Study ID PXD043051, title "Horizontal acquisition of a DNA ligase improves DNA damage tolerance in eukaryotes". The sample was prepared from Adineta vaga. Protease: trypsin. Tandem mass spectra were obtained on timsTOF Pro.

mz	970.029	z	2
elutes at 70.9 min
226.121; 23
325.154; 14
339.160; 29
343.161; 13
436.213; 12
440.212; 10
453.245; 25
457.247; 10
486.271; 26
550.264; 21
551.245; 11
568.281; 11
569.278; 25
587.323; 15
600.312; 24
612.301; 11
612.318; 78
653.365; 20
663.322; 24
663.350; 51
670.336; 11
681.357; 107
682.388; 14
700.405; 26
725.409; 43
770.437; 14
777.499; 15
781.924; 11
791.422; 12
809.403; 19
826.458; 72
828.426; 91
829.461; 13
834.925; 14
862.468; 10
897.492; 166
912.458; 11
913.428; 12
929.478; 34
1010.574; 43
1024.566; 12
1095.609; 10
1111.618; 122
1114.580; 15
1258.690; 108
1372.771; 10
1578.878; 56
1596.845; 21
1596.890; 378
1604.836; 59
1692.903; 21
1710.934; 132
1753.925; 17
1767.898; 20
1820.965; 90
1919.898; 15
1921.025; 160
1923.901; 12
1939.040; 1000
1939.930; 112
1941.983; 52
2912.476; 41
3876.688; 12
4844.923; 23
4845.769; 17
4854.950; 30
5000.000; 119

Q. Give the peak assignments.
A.
612.318 → y_6
725.409 → y_7 +L
826.458 → y_8 +T
897.492 → y_9 +A
1010.574 → y_10 +I
1111.618 → y_11 +T
1258.690 → y_12 +F
1596.890 → y_15 +PQL
1710.934 → y_16 +N
343.161 → b_3 +EVN
440.212 → b_4 +P
568.281 → b_5 +Q
681.357 → b_6 +L
828.426 → b_7 +F
929.478 → b_8 +T
1578.878 → y_15-H2O
1692.903 → y_16-H2O
325.154 → b_3-H2O
550.264 → b_5-H2O
551.245 → b_5-NH3
663.350 → b_6-H2O
912.458 → b_8-NH3
1604.836 → b_15-H2O
653.365 → a_6
1939.040 → p
226.121 → PQ internal
453.245 → NPQL internal
486.271 → PQLF internal
587.323 → PQLFT internal
700.405 → PQLFTI internal

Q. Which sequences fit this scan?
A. EVNPQLFTIATLTGHAAR
How sure: 99%

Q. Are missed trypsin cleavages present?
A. None were missed.